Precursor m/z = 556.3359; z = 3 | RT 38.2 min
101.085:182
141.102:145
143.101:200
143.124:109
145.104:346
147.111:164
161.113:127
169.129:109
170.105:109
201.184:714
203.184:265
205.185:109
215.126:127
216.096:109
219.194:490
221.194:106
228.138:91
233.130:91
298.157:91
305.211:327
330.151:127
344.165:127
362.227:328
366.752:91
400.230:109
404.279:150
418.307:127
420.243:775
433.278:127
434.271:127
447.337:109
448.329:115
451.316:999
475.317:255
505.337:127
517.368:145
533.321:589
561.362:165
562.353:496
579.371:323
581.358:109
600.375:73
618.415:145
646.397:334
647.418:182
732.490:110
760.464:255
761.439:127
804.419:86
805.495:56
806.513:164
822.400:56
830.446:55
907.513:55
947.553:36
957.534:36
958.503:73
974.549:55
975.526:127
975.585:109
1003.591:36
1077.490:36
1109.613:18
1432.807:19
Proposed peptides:
- (+304.21)-DLLNTGGIQK(+304.21) (0.99)
Mods: an iTRAQ 8-plex tag on the N-terminus and an iTRAQ 8-plex tag on K10
Elemental formula: C59[13C]14H127N19[15N]2O22
Calculated mass: 1665.9875 Da
Matched intensity: 43%
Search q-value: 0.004
Protein: Plakophilin-2 (PKP2, Q99959)
Protein positions: 812-821
Precursor neutral mass: 1665.986 Da
Peak identities: 216.096 is int TGG | 305.211 is tag ion | 420.243 is b1 | 451.316 is y1 | 505.337 is a2 | 533.321 is b2 | 561.362 is y2-H2O | 562.353 is y2-NH3 | 579.371 is y2 | 618.415 is a3 | 646.397 is b3 | 760.464 is b4 | 806.513 is y5 | 957.534 is b7-H2O | 958.503 is b7-NH3 | 975.526 is b7 | 1003.591 is y7-H2O

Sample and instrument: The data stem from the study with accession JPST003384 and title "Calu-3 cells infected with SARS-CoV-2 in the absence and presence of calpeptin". Sample from Homo sapiens. Recorded for this sample: strain: Calu-3; material: cells. The sample was digested using trypsin. The spectra were recorded on TripleTOF 5600.